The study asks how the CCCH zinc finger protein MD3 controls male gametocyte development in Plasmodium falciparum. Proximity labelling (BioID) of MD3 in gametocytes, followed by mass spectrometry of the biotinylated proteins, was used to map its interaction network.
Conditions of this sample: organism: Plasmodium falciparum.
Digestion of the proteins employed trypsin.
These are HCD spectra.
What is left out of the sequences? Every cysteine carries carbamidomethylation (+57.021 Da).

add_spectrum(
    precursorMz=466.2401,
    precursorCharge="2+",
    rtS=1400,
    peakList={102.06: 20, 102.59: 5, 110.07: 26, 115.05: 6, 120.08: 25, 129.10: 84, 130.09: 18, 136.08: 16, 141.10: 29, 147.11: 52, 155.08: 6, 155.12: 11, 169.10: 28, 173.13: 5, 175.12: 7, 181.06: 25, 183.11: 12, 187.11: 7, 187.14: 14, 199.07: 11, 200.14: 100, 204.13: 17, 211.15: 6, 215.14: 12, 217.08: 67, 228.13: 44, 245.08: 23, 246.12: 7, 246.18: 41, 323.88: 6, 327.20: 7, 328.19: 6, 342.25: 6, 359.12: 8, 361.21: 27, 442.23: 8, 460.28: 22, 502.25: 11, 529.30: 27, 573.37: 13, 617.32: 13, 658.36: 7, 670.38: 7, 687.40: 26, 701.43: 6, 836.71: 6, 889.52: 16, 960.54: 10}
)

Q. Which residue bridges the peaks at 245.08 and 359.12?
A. The observed gap, 114.04, agrees with the residue mass of asparagine (N), 114.04.

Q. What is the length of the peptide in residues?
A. The peptide is 8 residues long.

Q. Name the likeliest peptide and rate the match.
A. {"DENLVDVK": "99%"}

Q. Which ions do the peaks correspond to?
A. 102.06 [Imm-E] | 129.10 [y1-H2O] | 130.09 [y1-NH3] | 147.11 [y1] | 217.08 [a2] | 245.08 [b2] | 246.18 [y2] | 327.20 [NLV internal] | 328.19 [LVD internal] | 359.12 [b3] | 361.21 [y3] | 460.28 [y4] | 573.37 [y5] | 670.38 [y6-NH3] | 687.40 [y6]